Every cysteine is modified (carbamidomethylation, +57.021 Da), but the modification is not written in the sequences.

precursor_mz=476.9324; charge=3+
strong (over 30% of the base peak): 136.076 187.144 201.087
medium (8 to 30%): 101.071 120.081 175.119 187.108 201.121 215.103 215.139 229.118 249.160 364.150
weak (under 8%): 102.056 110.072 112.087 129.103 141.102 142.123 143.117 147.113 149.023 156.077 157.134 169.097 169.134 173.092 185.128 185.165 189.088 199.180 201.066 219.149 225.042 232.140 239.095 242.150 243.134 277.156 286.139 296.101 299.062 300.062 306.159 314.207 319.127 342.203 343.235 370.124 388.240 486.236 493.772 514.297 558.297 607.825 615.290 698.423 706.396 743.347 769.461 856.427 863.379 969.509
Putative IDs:
1. TIVELLQEDGRR: 90%
Monoisotopic mass: 1427.7732 Da | Precursor error: +1.5 ppm | Cleavages seen: 5 of 11 | Source protein: Lrp/AsnC family transcriptional regulator (NMQ05_13260, A0ACD4B331) | Residues: 16-27 | Measured neutral mass: 1427.775 Da | Residues the ladder does not order: T1-I2, L5-D9, G10-R11
Peak annotations: 101.071 = imm Q; 102.056 = imm E; 112.087 = imm R-NH3; 175.119 = y_1; 187.144 = a_2; 215.139 = b_2; 243.134 = y_4-H2O++; 314.207 = b_3; 342.203 = internal IVE; 388.240 = y_3; 486.236 = y_4-NH3; 493.772 = y_8++; 558.297 = y_9++; 607.825 = y_10++; 615.290 = y_5-NH3; 743.347 = y_6-NH3; 856.427 = y_7-NH3; 969.509 = y_8-NH3

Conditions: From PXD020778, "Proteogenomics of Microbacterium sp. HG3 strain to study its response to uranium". The sample analysed here came from Microbacterium sp. Experimental condition: strain: HG3. The digestion used trypsin. Instrument for these spectra: Q Exactive HF.